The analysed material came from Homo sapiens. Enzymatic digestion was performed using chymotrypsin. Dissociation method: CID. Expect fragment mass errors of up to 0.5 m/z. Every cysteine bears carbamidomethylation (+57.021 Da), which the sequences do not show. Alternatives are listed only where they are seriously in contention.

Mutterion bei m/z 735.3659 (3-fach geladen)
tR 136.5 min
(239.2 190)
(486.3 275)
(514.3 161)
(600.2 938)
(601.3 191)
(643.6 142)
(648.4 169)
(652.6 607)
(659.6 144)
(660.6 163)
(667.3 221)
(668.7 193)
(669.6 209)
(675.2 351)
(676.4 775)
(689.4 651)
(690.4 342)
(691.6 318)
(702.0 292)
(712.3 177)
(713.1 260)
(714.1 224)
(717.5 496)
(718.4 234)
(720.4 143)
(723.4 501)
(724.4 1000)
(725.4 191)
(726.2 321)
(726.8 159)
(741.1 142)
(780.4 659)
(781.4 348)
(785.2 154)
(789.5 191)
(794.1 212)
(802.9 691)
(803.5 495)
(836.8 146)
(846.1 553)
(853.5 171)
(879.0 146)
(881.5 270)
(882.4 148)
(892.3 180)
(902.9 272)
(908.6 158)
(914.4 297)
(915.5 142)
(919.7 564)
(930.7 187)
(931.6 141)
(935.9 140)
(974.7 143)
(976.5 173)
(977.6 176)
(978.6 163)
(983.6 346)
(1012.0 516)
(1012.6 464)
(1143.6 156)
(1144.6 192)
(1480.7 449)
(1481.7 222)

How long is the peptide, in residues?
Its length is 19 residues.

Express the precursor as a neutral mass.
Using (m/z − 1.00728) × 3, the mass is 2203.076 Da.

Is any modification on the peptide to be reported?
Yes, specifically cyclisation to pyroglutamate on the N-terminus and oxidation on M3.

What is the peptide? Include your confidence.
(-17.03)-QQM(+15.99)NVGTRPINLEPIFQGY (almost certain, 99%)

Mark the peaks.
y2 +GY 239.2; y4 +FQ 514.3; y6 +PI 724.4; y7 +E 853.5; y14^2 802.9; b5 600.2; b8 +GTR 914.4; b12^2 676.4; b13 +E 1480.7; b13^2 741.1; b14^2 +P 789.5; b15^2 +I 846.1; b16^2 +F 919.7; b17^2 +Q 983.6; b18^2 +G 1012.0; y14-H2O^2 794.1; b12-H2O^2 667.3; b14-H2O^2 780.4; b17-H2O^2 or y17-NH3^2 974.7; b5 iso1 601.3; y6 iso1 725.4; b8 iso1 915.5; b13 iso1 1481.7

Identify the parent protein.
Keratin, type II cytoskeletal 2 epidermal (KRT2, P35908), residues 214 to 232.

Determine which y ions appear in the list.
y2, y4, y6, y7 and y14.

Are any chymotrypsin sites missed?
2 missed: after L12 and F16.